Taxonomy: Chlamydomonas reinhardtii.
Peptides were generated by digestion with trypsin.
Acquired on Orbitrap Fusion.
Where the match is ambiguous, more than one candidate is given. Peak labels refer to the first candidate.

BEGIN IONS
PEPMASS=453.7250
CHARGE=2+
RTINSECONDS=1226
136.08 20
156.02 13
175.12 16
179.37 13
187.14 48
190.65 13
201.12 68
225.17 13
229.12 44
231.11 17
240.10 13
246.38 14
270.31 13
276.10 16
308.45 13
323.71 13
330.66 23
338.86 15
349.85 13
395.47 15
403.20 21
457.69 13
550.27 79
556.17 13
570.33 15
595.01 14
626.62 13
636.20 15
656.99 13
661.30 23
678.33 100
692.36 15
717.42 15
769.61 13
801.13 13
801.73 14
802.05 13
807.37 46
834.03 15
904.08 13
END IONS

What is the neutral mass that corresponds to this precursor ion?
With 1.00728 as the proton mass, (m/z − 1.00728) × 2 = 905.435 Da.

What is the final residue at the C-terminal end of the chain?
R, arginine.

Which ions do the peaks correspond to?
{"175.12": "y1", "403.20": "y3", "550.27": "y4", "678.33": "y5", "807.37": "y6", "229.12": "b2", "661.30": "y5-NH3", "201.12": "a2"}

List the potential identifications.
VEQFNNR [firm]

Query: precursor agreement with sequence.
Calculated m/z 453.7250 implies an error of -0.1 ppm.

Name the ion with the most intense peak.
The signal at m/z 678.33 is annotated y5: the last 5 residues (QFNNR), charge 1+.

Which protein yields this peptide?
Cilia- and flagella-associated protein 418 (CHLRE_17g722400v5, A0A2K3CQE3), residues 162 to 168.

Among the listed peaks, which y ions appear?
y1, y3, y4, y5 and y6.